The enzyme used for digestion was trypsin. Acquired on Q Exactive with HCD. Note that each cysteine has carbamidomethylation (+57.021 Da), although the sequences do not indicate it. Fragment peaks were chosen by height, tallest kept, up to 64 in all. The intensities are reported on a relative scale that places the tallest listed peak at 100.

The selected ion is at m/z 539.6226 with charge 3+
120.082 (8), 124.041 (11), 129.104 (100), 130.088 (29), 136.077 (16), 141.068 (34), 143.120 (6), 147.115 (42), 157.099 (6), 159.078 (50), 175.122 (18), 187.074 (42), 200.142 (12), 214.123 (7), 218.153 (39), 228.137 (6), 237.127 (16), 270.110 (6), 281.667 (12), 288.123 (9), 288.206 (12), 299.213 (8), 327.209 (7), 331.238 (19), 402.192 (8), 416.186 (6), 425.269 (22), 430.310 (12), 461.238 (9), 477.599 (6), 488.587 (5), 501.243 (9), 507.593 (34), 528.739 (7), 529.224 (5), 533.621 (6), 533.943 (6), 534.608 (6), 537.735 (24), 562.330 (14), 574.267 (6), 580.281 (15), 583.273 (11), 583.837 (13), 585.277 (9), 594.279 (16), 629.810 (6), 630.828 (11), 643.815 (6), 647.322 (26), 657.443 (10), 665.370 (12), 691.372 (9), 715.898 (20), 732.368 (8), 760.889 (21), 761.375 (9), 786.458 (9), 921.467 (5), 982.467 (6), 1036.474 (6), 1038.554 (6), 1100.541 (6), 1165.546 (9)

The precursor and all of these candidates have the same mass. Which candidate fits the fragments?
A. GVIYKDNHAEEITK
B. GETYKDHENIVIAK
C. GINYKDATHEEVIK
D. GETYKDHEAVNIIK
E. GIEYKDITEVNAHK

B fits best.

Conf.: high, 99%
Fragment assignments: 129.104 is y1-18, 159.078 is a2, 187.074 is b2, 147.115 is y1, 218.153 is y2, 130.088 is y1-17, 537.735 is b9^2, 715.898 is y12^2, 331.238 is y3, 594.279 is b10^2, 136.077 is immonium Y, 583.837 is y10^2, 665.370 is y11^2, 200.142 is y2-18, 430.310 is y4, 657.443 is y6, 288.123 is b3, 585.277 is b10-18^2, 327.209 is internal NIV, 228.137 is internal NI, 533.621 is precursor-18^3, 533.943 is precursor-17^3, 643.815 is b11^2, 477.599 is y12^3, 416.186 is b7^2, 270.110 is b3-18, 529.224 is b9-17^2